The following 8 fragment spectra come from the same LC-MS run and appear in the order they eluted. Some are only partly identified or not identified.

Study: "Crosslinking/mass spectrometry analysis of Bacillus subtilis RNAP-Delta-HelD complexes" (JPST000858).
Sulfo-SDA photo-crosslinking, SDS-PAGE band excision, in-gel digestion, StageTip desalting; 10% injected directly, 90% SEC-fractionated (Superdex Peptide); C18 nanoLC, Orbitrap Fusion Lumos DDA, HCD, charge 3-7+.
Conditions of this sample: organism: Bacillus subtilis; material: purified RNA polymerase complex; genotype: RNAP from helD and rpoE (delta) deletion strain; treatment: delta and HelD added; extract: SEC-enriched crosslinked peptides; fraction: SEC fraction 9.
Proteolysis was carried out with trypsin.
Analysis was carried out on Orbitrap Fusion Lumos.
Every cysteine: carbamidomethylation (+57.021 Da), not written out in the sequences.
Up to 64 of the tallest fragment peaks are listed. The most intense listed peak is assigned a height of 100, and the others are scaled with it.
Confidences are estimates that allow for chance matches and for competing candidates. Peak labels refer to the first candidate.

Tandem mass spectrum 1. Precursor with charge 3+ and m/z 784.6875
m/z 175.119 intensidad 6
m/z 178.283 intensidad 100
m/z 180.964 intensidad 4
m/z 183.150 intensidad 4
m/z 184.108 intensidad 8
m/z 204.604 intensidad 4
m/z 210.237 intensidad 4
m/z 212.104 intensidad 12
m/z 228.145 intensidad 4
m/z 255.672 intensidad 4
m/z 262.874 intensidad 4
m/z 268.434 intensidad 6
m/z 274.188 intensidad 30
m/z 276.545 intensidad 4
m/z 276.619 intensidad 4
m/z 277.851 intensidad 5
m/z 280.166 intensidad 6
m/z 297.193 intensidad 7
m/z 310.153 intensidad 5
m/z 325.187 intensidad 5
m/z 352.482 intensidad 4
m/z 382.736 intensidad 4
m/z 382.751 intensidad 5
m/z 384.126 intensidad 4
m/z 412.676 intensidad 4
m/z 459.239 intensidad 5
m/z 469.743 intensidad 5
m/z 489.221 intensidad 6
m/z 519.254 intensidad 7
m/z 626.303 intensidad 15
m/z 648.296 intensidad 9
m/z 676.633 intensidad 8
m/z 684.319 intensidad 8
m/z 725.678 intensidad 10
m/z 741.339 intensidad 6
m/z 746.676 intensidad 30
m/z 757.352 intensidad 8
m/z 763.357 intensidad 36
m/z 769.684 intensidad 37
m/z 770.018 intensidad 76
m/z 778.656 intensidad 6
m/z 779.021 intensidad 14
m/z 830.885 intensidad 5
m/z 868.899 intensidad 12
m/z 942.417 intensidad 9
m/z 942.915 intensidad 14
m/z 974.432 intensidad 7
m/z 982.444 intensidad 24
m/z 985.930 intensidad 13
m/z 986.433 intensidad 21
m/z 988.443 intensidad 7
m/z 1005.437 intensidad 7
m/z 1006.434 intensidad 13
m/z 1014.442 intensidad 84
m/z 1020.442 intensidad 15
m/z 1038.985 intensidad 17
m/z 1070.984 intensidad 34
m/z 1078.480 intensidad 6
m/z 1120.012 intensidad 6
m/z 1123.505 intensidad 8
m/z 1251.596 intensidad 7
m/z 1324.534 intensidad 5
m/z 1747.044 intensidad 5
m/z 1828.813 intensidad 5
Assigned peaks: no assignments
Assignment: none found

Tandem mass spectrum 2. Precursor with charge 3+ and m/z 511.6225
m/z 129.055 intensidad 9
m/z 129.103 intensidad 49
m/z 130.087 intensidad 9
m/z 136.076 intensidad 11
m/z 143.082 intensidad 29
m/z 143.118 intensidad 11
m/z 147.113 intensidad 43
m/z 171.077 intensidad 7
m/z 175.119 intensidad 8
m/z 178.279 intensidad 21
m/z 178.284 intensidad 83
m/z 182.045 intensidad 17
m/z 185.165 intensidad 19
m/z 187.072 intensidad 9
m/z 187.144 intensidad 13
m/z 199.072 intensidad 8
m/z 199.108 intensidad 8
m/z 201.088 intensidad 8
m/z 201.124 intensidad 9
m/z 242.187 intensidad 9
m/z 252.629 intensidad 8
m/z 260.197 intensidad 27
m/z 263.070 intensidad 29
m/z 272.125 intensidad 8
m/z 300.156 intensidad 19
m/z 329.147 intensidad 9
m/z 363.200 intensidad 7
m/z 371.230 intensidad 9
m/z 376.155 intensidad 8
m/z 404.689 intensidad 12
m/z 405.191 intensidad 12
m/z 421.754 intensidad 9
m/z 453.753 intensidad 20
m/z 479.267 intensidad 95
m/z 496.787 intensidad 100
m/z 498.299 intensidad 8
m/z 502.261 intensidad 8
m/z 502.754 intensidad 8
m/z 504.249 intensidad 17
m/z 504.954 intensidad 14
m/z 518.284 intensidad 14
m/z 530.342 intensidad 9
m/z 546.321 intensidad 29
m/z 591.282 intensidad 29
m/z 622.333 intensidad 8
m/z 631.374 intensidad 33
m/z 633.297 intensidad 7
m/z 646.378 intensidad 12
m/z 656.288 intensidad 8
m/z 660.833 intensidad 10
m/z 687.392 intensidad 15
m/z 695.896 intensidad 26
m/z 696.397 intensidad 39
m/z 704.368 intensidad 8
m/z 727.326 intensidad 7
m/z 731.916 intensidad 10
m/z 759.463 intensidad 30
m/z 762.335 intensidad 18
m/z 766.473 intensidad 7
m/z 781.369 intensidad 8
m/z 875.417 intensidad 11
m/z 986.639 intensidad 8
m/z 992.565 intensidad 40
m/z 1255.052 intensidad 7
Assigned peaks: 147.113 -> y(1)+ +K; 530.342 -> y(4)+ +LNR; 766.473 -> y(6)+ +HV; 992.565 -> y(8)+ +PE; 496.787 -> y(8)++; 546.321 -> y(9)++ +V; 631.374 -> y(11)++ +GI; 695.896 -> y(12)++ +E; 143.082 -> b(2)+ +AA; 272.125 -> b(3)+ +E; 329.147 -> b(4)+ +G; 502.261 -> b(10)++; 129.103 -> y(1)-H2O+; 130.087 -> y(1)-NH3+; 300.156 -> int EGI; 696.397 -> y(12)++ M+1
Assignment: AAEGIVPEHVLNRK (98%)
Molecular formula: C67H113N21O20
Calculated monoisotopic mass: 1531.8471 Da
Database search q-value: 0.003

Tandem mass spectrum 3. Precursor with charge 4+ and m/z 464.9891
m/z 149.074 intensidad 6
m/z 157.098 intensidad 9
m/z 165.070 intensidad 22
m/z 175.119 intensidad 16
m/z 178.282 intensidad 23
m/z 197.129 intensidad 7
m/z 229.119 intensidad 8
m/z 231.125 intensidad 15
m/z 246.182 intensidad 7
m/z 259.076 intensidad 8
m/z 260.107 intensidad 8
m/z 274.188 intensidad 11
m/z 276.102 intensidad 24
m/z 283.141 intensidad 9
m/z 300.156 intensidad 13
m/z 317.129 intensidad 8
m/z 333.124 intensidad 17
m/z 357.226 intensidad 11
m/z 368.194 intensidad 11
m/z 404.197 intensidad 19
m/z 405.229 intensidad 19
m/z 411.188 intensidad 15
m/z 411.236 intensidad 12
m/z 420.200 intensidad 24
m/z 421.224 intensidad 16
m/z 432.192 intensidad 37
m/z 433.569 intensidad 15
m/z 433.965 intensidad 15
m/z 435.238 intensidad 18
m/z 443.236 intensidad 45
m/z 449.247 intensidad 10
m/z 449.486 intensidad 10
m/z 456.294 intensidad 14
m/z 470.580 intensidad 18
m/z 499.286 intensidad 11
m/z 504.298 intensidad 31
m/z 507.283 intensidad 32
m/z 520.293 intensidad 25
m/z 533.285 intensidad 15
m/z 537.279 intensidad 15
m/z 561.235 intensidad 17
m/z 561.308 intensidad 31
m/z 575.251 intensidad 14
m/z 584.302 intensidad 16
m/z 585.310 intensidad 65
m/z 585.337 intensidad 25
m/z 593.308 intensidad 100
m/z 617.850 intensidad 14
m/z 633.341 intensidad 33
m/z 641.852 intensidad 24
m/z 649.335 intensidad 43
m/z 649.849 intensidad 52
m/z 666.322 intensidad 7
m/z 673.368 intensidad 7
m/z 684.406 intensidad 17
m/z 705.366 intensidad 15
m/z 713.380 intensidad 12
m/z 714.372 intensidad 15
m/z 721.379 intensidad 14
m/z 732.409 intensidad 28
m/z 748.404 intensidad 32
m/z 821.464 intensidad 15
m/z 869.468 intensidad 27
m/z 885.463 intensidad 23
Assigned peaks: no assignments
Assignment: no confident match

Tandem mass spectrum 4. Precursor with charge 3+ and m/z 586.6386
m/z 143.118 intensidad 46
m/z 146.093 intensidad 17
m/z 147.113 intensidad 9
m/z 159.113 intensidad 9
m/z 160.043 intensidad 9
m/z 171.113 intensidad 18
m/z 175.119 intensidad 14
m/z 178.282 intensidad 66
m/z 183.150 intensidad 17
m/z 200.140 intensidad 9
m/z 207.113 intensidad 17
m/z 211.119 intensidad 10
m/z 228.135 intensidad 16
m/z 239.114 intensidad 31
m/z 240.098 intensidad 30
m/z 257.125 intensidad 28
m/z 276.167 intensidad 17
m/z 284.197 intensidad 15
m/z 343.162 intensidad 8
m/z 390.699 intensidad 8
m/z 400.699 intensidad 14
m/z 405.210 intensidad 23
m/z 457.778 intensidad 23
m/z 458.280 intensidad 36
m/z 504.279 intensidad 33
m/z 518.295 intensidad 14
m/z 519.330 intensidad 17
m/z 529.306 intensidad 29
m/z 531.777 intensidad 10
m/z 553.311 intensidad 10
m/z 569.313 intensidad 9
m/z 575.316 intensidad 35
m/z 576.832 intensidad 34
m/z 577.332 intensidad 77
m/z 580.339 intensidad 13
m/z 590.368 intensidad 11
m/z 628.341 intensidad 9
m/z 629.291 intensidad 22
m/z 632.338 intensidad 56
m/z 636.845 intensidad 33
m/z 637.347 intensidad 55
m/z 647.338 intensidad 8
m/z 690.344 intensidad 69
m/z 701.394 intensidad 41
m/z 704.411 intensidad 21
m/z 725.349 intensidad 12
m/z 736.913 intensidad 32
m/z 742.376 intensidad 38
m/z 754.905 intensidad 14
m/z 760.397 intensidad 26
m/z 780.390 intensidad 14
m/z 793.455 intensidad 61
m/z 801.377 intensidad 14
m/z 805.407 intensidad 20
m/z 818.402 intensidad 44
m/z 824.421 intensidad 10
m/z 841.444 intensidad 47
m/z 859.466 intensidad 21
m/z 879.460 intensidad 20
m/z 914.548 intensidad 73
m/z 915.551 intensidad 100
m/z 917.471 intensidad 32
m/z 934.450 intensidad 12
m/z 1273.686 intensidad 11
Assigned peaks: 175.119 -> y(1)+ +R; 276.167 -> y(2)+ +T; 405.210 -> y(3)+ +E; 504.279 -> y(4)+ +V; 690.344 -> y(6)+ +GE; 818.402 -> y(7)+ +Q; 917.471 -> y(8)+ +V; 629.291 -> b(5)+; 742.376 -> b(6)+ +I; 841.444 -> b(7)+ +V; 801.377 -> y(7)-NH3+; 400.699 -> y(7)-H2O++; 725.349 -> b(6)-NH3+; 824.421 -> b(7)-NH3+; 879.460 -> parent++
Assignment: DKQQEIVVQGEVETR (99%)
Molecular formula: C73H124N22O28
Calculated monoisotopic mass: 1756.8955 Da
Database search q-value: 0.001

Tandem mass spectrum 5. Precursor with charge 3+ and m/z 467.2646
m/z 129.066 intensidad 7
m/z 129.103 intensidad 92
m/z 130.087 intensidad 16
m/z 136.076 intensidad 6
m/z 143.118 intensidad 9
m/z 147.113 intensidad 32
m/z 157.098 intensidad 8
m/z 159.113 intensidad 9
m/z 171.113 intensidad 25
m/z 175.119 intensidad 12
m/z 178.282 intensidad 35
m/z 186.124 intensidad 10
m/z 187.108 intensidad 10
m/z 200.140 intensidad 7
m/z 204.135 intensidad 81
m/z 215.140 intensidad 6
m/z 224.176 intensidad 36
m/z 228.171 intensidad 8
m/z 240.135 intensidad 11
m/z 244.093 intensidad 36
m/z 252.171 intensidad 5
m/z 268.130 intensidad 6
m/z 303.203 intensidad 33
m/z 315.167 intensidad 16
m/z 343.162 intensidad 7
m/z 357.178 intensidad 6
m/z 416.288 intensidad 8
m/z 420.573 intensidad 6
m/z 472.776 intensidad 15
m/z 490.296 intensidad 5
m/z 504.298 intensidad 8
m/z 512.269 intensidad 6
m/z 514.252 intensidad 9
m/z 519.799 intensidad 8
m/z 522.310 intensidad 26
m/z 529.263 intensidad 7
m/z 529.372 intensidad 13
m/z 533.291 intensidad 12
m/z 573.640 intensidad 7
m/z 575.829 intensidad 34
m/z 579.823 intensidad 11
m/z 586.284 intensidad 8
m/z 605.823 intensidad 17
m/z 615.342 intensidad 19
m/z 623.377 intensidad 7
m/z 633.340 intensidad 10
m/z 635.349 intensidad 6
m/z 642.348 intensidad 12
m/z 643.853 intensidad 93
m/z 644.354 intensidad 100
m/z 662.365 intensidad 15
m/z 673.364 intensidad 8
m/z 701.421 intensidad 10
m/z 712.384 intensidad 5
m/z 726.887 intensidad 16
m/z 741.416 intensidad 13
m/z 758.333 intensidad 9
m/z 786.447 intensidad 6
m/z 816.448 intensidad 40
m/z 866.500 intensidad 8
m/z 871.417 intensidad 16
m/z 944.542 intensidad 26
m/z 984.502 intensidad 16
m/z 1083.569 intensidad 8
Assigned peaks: 147.113 -> y(1)+ +K; 204.135 -> y(2)+ +G; 303.203 -> y(3)+ +V; 416.288 -> y(4)+ +L; 529.372 -> y(5)+ +L; 701.421 -> y(7)+ +GD; 816.448 -> y(8)+ +D; 944.542 -> y(9)+ +K; 472.776 -> y(9)++; 522.310 -> y(10)++ +V; 157.098 -> b(2)+ +VG; 357.178 -> b(4)+ +AE; 871.417 -> b(9)+; 984.502 -> b(10)+ +L; 130.087 -> y(1)-NH3+; 186.124 -> y(2)-H2O+; 187.108 -> y(2)-NH3+; 642.348 -> y(13)-NH3++; 129.103 -> a(2)+; 200.140 -> a(3)+
Assignment: VGAEVKDGDLLVGK (50%); alternatively VGAEVKDGDILVGK (50%)

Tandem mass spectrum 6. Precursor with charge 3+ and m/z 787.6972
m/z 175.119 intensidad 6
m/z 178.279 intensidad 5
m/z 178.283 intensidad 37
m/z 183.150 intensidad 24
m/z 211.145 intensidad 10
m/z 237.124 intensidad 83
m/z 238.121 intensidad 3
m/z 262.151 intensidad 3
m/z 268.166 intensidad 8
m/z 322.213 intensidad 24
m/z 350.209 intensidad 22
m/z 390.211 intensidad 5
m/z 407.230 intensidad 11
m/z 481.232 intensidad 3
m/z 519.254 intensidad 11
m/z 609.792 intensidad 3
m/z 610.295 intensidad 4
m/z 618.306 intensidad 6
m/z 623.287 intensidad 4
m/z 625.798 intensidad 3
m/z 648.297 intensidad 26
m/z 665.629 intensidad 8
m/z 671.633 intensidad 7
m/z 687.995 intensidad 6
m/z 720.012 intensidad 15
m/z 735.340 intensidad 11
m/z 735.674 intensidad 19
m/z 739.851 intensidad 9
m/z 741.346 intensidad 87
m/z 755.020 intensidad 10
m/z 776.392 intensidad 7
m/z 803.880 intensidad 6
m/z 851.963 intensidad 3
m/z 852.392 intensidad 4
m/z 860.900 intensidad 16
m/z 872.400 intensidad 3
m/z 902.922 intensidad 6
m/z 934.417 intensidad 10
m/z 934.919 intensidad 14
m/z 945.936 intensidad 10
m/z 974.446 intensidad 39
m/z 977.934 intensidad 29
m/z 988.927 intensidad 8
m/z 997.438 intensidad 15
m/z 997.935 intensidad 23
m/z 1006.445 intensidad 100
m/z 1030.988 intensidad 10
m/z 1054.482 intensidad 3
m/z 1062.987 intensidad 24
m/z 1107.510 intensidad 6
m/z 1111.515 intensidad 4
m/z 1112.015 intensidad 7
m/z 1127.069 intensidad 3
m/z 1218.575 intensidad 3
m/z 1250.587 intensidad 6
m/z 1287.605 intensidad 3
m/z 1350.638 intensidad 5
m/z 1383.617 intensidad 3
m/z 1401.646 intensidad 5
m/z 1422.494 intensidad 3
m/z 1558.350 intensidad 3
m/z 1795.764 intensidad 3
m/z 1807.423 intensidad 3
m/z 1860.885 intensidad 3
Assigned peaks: no assignments
Assignment: no peptide assigned

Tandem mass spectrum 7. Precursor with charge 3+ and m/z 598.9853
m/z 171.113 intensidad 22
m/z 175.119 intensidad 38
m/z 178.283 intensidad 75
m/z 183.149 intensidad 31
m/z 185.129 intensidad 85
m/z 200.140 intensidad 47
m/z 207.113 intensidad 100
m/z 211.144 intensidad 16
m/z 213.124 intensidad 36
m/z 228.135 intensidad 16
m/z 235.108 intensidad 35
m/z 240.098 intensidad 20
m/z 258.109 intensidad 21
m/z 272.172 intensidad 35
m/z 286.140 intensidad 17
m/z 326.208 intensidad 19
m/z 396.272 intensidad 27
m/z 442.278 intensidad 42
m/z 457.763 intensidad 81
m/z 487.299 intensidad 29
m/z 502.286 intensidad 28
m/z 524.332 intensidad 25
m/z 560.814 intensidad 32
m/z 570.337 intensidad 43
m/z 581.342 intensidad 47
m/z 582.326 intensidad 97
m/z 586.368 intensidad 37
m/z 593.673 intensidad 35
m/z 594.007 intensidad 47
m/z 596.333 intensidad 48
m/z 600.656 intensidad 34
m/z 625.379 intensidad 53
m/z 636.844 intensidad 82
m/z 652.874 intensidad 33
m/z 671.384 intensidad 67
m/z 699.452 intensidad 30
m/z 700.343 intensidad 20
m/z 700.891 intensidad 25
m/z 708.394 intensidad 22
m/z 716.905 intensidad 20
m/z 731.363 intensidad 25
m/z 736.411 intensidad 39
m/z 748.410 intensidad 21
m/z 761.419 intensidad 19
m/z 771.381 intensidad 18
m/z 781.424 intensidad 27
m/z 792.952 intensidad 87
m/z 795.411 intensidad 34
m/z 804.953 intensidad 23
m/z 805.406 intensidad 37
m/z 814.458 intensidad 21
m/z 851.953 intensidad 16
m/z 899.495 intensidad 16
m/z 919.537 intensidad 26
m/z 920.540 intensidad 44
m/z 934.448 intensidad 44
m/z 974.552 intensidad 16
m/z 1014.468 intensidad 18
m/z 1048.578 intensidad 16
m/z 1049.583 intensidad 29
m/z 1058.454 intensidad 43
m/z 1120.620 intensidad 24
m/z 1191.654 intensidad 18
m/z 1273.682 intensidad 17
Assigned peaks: 175.119 -> y(1)+ +R; 272.172 -> y(2)+ +P; 487.299 -> y(4)+ +SK; 586.368 -> y(5)+ +V; 699.452 -> y(6)+ +I; 919.537 -> y(8)+ +GY; 1048.578 -> y(9)+ +E; 235.108 -> b(2)+ +AY; 207.113 -> a(2)+
Assignment: AYEQLAAEGYIVSKPR (95%)
Molecular formula: C81H127N21O25
Calculated monoisotopic mass: 1793.9312 Da
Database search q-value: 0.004

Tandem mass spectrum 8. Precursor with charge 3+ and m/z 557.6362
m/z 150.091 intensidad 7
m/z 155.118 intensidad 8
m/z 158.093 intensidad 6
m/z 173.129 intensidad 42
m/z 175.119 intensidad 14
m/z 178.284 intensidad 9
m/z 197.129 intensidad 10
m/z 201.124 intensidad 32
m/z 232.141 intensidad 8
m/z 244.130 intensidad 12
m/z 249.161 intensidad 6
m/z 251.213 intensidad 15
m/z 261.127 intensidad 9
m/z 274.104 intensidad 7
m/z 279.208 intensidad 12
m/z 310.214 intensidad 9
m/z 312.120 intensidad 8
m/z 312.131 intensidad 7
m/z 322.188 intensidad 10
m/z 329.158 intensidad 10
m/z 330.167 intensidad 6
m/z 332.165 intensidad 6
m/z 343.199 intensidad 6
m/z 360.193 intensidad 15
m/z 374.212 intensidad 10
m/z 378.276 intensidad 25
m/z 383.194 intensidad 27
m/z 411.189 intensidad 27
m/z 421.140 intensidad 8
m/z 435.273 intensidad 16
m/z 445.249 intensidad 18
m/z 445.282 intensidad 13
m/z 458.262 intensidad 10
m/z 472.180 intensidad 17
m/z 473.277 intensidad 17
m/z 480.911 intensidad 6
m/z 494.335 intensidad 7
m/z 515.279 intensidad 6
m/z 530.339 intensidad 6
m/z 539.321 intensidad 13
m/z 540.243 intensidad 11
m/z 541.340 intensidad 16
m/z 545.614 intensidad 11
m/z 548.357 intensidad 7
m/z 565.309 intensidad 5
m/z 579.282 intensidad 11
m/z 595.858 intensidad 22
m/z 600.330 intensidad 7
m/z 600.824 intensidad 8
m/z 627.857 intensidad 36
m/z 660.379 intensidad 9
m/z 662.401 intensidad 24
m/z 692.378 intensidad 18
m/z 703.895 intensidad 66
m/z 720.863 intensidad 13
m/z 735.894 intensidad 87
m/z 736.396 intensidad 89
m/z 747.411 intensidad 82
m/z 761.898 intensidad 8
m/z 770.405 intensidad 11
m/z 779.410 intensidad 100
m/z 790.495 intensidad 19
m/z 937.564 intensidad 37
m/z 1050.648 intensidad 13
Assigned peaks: 175.119 -> y(1)+ +R; 322.188 -> y(2)+ +F; 435.273 -> y(3)+ +I; 548.357 -> y(4)+ +I; 662.401 -> y(5)+ +N; 790.495 -> y(6)+ +K; 937.564 -> y(7)+ +F; 1050.648 -> y(8)+ +I; 627.857 -> y(10)++ +GM[+15.9949]; 692.378 -> y(11)++ +E; 735.894 -> y(12)++ +S; 779.410 -> y(13)++ +S; 201.124 -> b(2)+ +LS; 158.093 -> y(1)-NH3+; 595.858 -> y(10)-CH4SO++; 660.379 -> y(11)-CH4SO++; 703.895 -> y(12)-CH4SO++; 747.411 -> y(13)-CH4SO++; 770.405 -> y(13)-H2O++; 173.129 -> a(2)+; 274.104 -> int SEG; 421.140 -> int SEGM[+15.9949]; 736.396 -> y(12)++ M+1
Assignment: LSSEGM[+15.9949]IFKNIIFR (99%)
Molecular formula: C76H123N19O21S
Calculated monoisotopic mass: 1669.8862 Da
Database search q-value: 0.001